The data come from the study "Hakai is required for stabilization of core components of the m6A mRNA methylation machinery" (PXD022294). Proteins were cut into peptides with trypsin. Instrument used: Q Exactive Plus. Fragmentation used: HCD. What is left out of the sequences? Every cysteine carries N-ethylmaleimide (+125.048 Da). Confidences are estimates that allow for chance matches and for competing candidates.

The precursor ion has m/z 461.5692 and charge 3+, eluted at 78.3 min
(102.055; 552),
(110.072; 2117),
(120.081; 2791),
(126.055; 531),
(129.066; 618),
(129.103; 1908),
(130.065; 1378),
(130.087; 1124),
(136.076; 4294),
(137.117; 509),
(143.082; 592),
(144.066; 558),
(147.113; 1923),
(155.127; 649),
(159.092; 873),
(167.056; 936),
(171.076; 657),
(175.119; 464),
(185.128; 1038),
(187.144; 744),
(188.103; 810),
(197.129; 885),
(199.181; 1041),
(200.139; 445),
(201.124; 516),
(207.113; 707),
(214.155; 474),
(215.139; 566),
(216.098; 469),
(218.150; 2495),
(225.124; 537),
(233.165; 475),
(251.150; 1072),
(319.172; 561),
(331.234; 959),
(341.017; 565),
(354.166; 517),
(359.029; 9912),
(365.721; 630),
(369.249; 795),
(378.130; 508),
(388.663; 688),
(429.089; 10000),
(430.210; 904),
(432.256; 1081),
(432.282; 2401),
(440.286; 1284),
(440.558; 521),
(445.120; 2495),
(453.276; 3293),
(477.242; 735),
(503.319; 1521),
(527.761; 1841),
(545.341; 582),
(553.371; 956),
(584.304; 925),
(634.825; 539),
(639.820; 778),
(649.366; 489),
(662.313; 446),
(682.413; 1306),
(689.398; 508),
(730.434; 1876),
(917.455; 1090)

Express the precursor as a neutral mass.
In daltons, 1381.686, from (m/z − 1.00728) × 3.

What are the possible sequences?
NTLHCWATIAK (99%)

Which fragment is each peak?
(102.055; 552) [unknown],
(110.072; 2117) [immonium H],
(120.081; 2791) [unknown],
(126.055; 531) [unknown],
(129.066; 618) [unknown],
(129.103; 1908) [y1-H2O],
(130.065; 1378) [unknown],
(130.087; 1124) [y1-NH3],
(136.076; 4294) [unknown],
(137.117; 509) [unknown],
(143.082; 592) [unknown],
(144.066; 558) [unknown],
(147.113; 1923) [y1],
(155.127; 649) [unknown],
(159.092; 873) [immonium W],
(167.056; 936) [unknown],
(171.076; 657) [unknown],
(175.119; 464) [unknown],
(185.128; 1038) [unknown],
(187.144; 744) [unknown],
(188.103; 810) [a2],
(197.129; 885) [unknown],
(199.181; 1041) [unknown],
(200.139; 445) [y2-H2O],
(201.124; 516) [y2-NH3],
(207.113; 707) [unknown],
(214.155; 474) [unknown],
(215.139; 566) [unknown],
(216.098; 469) [b2],
(218.150; 2495) [y2],
(225.124; 537) [unknown],
(233.165; 475) [unknown],
(251.150; 1072) [unknown],
(319.172; 561) [unknown],
(331.234; 959) [y3],
(341.017; 565) [unknown],
(354.166; 517) [unknown],
(359.029; 9912) [unknown],
(365.721; 630) [unknown],
(369.249; 795) [unknown],
(378.130; 508) [unknown],
(388.663; 688) [unknown],
(429.089; 10000) [unknown],
(430.210; 904) [unknown],
(432.256; 1081) [unknown],
(432.282; 2401) [y4],
(440.286; 1284) [unknown],
(440.558; 521) [unknown],
(445.120; 2495) [unknown],
(453.276; 3293) [unknown],
(477.242; 735) [unknown],
(503.319; 1521) [y5],
(527.761; 1841) [y8^2],
(545.341; 582) [unknown],
(553.371; 956) [unknown],
(584.304; 925) [y9^2],
(634.825; 539) [y10^2],
(639.820; 778) [unknown],
(649.366; 489) [unknown],
(662.313; 446) [unknown],
(682.413; 1306) [unknown],
(689.398; 508) [y6],
(730.434; 1876) [unknown],
(917.455; 1090) [y7]

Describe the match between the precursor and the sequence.
We calculate m/z 461.5677, so the error is +3.3 ppm.

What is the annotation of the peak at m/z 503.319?
What appears at m/z 503.319 is y5, namely the last 5 residues (ATIAK), charge 1+.

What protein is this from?
ADP,ATP carrier protein (sesB, Q26365), residues 267 to 277.

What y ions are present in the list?
y1, y2, y3, y4, y5, y6, y7, y8, y9 and y10.